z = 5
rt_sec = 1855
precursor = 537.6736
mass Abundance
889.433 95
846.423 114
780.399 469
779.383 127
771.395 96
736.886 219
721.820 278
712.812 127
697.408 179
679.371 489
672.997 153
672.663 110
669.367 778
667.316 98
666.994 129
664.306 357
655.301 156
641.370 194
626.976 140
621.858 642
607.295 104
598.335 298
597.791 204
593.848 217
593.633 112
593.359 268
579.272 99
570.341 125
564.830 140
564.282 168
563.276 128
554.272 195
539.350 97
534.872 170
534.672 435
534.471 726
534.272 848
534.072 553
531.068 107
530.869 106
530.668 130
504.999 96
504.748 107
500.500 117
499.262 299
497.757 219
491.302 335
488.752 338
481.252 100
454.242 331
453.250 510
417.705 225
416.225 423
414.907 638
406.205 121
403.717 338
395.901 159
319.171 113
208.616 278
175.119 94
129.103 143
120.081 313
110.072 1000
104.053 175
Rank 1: RAPSSVAHTSMSDN[Deamidated]GGFKRPLAPSGR (99%)
Molecular formula: C112H182N38O37S
Precursor error: +2.5 ppm
Share of listed intensity explained: 83%
Bonds covered: 16 of 25
From protein: U5 small nuclear ribonucleoprotein TSSC4 (TSSC4, Q9Y5U2)
Measured neutral mass: 2683.332 Da
Assignments: 175.119 [y1]; 319.171 [y3]; 416.225 [y4]; 208.616 [y4++]; 491.302 [y9++]; 564.830 [y10++]; 395.901 [y11+++]; 621.858 [y12++]; 414.907 [y12+++]; 679.371 [y13++]; 453.250 [y13+++]; 736.886 [y14++]; 780.399 [y15++]; 564.282 [y16+++]; 889.433 [y17++]; 626.976 [y18+++]; 672.663 [y19+++]; 499.262 [b5]; 598.335 [b6]; 669.367 [b7]; 403.717 [b8++]; 454.242 [b9++]; 497.757 [b10++]; 563.276 [b11++]; 664.306 [b13++]; 721.820 [b14++]; 771.395 [y15-H2O++]; 481.252 [b5-H2O]; 488.752 [b10-H2O++]; 554.272 [b11-H2O++]; 597.791 [b12-H2O++]; 655.301 [b13-H2O++]; 712.812 [b14-H2O++]; 641.370 [a7]; 534.072 [p-H2O^5]; 534.272 [p-NH3^5]; 104.053 [immonium M]; 110.072 [immonium H]; 120.081 [immonium F]; 534.471 [p-NH3^5 isotope]; 534.672 [p-NH3^5 2nd isotope]; 534.872 [p-NH3^5 3rd isotope]; 672.997 [y19+++ isotope]

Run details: Source species: Homo sapiens. The sample: extract: whole proteome; method: triplex SILAC (light/medium/heavy), basic reversed-phase fractionation, Q Exactive; silac mix: light DMSO, medium lenalidomide 1 uM, heavy lenalidomide 10 uM; fraction: 05. For digestion, trypsin was used. Peptide fragmentation: HCD.